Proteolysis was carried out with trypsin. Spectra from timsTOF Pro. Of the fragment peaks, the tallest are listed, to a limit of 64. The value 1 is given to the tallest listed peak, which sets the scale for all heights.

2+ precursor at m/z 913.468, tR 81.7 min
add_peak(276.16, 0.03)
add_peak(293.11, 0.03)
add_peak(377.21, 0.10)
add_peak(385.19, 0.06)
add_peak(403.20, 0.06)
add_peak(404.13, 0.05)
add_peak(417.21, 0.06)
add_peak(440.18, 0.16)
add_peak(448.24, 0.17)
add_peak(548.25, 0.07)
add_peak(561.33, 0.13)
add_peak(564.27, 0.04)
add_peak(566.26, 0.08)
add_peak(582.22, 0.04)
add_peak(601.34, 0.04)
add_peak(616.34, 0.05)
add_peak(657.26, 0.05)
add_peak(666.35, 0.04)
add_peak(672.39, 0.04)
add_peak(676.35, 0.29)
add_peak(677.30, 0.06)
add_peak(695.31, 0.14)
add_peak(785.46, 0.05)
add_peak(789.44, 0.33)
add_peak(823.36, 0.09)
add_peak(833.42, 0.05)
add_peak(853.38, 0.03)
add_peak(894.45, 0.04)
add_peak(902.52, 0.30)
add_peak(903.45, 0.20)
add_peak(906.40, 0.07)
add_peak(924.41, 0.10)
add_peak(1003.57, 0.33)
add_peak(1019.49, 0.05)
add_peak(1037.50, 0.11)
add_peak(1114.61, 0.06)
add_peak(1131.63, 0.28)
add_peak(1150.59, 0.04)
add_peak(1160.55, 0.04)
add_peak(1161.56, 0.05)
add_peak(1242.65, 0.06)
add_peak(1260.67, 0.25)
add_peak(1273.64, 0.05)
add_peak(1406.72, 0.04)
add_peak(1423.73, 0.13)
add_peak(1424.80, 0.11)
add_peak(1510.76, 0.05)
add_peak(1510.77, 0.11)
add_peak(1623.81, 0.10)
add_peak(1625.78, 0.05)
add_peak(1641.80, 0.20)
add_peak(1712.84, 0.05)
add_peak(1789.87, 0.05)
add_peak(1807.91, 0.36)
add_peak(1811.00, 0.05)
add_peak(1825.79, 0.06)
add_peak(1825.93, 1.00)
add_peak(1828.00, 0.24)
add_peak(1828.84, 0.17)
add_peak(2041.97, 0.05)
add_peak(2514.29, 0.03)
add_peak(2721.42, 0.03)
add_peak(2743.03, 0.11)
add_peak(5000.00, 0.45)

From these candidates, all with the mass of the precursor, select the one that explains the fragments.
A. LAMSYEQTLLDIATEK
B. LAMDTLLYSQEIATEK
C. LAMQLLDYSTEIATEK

The peptide is LAMSYEQTLLDIATEK (A). b and y ions matched in the spectrum: 21 for A, 7 for B and 7 for C.

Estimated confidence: near certain
Annotated peaks: 276.16 y(2), 293.11 int YE, 377.21 y(3), 385.19 b(4)-18, 403.20 b(4), 448.24 y(4), 548.25 b(5)-18, 561.33 y(5), 566.26 b(5), 676.35 y(6), 677.30 b(6)-18, 695.31 b(6), 789.44 y(7), 823.36 b(7), 902.52 y(8), 906.40 b(8)-18, 924.41 b(8), 1003.57 y(9), 1019.49 b(9)-18, 1037.50 b(9), 1131.63 y(10), 1150.59 b(10), 1242.65 y(11)-18, 1260.67 y(11), 1406.72 y(12)-17, 1423.73 y(12), 1510.76 y(13), 1623.81 y(14)-18, 1641.80 y(14), 1712.84 y(15), 1825.93 precursor
Looks chimeric with: C(+57.02)NEPGVWSLLANAQIR, 2+, precursor 914.46. Ions: 404.13 b(3), 657.26 b(6), 785.46 y(7), 1424.80 y(13)